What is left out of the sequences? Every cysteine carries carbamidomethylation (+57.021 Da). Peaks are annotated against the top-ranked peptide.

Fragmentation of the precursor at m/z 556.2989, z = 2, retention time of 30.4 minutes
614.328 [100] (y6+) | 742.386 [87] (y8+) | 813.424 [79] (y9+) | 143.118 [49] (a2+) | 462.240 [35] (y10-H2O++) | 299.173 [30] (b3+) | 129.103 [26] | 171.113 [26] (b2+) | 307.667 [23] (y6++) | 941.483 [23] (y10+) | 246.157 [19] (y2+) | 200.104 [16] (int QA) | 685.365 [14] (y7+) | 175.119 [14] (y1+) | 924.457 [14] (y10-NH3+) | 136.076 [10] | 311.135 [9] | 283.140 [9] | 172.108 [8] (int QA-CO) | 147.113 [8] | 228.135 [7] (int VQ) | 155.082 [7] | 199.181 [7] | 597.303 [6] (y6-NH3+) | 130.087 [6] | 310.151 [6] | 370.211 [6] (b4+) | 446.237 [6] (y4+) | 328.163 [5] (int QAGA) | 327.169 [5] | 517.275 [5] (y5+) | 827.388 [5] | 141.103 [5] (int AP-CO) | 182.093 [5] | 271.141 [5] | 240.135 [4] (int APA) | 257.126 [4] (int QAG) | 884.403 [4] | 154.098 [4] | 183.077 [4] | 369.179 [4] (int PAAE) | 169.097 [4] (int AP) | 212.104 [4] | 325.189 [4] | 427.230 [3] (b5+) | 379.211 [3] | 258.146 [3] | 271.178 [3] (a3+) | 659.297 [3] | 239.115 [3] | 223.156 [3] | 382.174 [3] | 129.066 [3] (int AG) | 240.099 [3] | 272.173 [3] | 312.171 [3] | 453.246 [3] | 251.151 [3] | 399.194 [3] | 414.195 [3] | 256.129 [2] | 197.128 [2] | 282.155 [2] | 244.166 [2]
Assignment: AVQAGAPAAEAR, very high
Modified residues: none | Elemental formula: C46H78N16O16 | Error: +4.6 ppm | Intensity explained: 78% | Cleavages seen: 9 of 11 | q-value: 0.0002 | Measured neutral mass: 1110.583 Da | Order not fixed by the main ion series: A1-V2, A9-E10

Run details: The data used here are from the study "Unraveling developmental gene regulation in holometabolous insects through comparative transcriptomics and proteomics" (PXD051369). The sample was obtained from Bombyx mori. Sample details: material: whole animal; time: pupa, day 3 post-pupation; stage: pupa. Enzyme used for proteolysis: trypsin. Fragmentation by HCD; spectra measured on Orbitrap Exploris 480.